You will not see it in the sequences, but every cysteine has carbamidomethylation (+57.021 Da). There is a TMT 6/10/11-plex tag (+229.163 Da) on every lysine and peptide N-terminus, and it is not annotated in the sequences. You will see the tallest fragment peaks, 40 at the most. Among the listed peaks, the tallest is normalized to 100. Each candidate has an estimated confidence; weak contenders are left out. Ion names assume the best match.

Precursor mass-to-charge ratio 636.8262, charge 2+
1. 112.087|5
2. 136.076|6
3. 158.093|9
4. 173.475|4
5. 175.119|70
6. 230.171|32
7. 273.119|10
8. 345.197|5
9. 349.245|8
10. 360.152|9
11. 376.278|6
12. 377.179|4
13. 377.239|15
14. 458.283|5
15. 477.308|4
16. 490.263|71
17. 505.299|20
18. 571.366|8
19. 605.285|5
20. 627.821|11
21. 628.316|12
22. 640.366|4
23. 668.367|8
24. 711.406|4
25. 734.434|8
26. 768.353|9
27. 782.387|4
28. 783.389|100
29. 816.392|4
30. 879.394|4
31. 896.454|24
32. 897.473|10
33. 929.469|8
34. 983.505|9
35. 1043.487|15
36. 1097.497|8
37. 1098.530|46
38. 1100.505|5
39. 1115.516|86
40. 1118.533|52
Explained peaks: 112.087 imm. R-NH3 | 136.076 imm. Y | 158.093 y1-NH3 | 175.119 y1 | 230.171 whole tag | 273.119 y2-NH3 | 349.245 a1 | 360.152 y3-NH3 | 377.179 y3 | 377.239 b1 | 477.308 a2 | 490.263 y4 | 505.299 b2 | 605.285 y5 | 627.821 precursor-H2O++ | 628.316 precursor-NH3++ | 640.366 a3 | 668.367 b3 | 768.353 y6 | 783.389 b4 | 879.394 y7-NH3 | 983.505 b6 | 1098.530 b7
Call: FQYDLSDR
Match confidence: 99%
Formula: C54[13C]4H86N13[15N]O18; Calculated monoisotopic mass: 1271.6349 Da; Precursor neutral mass: 1271.638 Da; Stretches of unproven order: none

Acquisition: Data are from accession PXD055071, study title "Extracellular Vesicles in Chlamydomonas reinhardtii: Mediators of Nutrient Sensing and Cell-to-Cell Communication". Biological source: Chlamydomonas reinhardtii. Recorded for this sample: material: extracellular vesicles from culture medium. For digestion, trypsin was used. Instrument: Orbitrap Fusion, HCD.